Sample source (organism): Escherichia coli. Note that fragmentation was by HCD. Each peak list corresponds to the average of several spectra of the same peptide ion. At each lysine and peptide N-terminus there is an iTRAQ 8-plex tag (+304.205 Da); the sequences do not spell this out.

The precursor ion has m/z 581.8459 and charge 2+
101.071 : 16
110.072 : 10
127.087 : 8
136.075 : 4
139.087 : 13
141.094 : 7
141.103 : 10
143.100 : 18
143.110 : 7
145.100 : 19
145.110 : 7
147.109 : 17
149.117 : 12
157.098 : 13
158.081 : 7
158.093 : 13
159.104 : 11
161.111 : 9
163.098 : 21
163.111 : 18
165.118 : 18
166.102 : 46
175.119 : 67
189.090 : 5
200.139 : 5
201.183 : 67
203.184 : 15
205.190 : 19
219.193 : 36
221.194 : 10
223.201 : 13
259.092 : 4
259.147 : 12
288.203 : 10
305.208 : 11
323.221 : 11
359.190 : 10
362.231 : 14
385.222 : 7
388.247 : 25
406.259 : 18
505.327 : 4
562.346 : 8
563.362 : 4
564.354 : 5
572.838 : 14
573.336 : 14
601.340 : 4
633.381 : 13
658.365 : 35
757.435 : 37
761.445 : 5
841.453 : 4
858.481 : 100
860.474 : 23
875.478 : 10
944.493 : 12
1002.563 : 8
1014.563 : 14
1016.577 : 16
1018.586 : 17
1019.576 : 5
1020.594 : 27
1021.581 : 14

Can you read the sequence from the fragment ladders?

The neutral mass calculated from the precursor m/z 581.8459 and charge 2+ is 1161.677 Da.

y ions, from the C-terminus, starting at water plus a proton (19.018):
y1 175.119: +156.101 = R
y2 288.203: +113.084 = L/I
y 601.340: +313.137 = residues not identified by this step
y 658.365: +57.025 = G
y 757.435: +99.070 = V
Gap from the last y ion to MH+: 405.25 = T with the terminal +304.21

Stepping through the b ions from the N-terminus, beginning from a proton (1.007):
b1 406.259: +405.252 = T with the terminal +304.21
b2 505.327: +99.068 = V
b3 562.346: +57.019 = G
b4 633.381: +71.035 = A
b5 761.445: +128.064 = Q
b6 875.478: +114.033 = N
The whole peptide (MH+ - H2O) lies 269.20 above the last b ion, matching a gap (could be L/I + R, in either order)

The peptide that matches is TVGAQNIR, with a calculated mass of 1161.677 Da. These steps cannot tell L from I.

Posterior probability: 0.99
Assignments: 858.481 is b6-NH3, 175.119 is y1, 757.435 is y7, 658.365 is y6, 406.259 is b1, 101.071 is immonium Q, 573.336 is precursor-NH3++, 572.838 is precursor-H2O++, 158.093 is y1-NH3, 633.381 is b4, 305.208 is intact tag, 875.478 is b6, 288.203 is y2, 562.346 is b3, 385.222 is y3-NH3, 761.445 is b5, 601.340 is y5, 505.327 is b2